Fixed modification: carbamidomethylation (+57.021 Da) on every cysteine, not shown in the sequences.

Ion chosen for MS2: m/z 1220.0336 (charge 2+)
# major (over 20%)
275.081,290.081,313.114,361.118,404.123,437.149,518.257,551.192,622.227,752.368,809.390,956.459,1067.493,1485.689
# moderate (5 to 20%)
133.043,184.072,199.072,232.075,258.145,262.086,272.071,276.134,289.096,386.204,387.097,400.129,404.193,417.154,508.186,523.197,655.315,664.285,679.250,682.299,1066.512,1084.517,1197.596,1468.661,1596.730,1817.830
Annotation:
133.043	imm C(cam)
258.145	y2-NH3
262.086	internal-CE-CO
272.071	internal-CE-H2O
275.081	b2
276.134	internal-FQ
289.096	internal-QC
290.081	internal-CE
386.204	y3-H2O
404.123	b3
404.193	internal-AGFQ
417.154	internal-QCQ
437.149	internal-CEF
508.186	internal-CEFA
518.257	y4
523.197	a4
551.192	b4
622.227	b5
655.315	y5
679.250	b6
752.368	y6
809.390	y7
956.459	y8
1066.512	y9-H2O
1067.493	y9-NH3
1084.517	y9
1197.596	y10
1468.661	y12-NH3
1485.689	y12
1596.730	y13-NH3
1817.830	y15
Match: (carb)-ACEFAGFQCQIQFGPHNEQK
How sure: very high, 99%
Also possible: none found
Modified residues: carbamylation on the N-terminus; Formula: C105H151N31O33S2; Bonds covered: 13 of 19; Protein match: Talin-1 (TLN1, Q9Y490); Taxon: Homo sapiens; Precursor neutral mass: 2438.053 Da; Residues whose order the peaks leave open: A1-C2, F7-Q8, C9-Q10, N17-K20

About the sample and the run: Species sampled: Homo sapiens. Sample details: clinical group: histologically normal; time: adult; material: monocytes; extract: basic reversed-phase peptide fractionation; method: basic reversed-phase fractionation, LTQ Orbitrap Elite; fraction: 27. The digestion used trypsin. Fragmentation: HCD.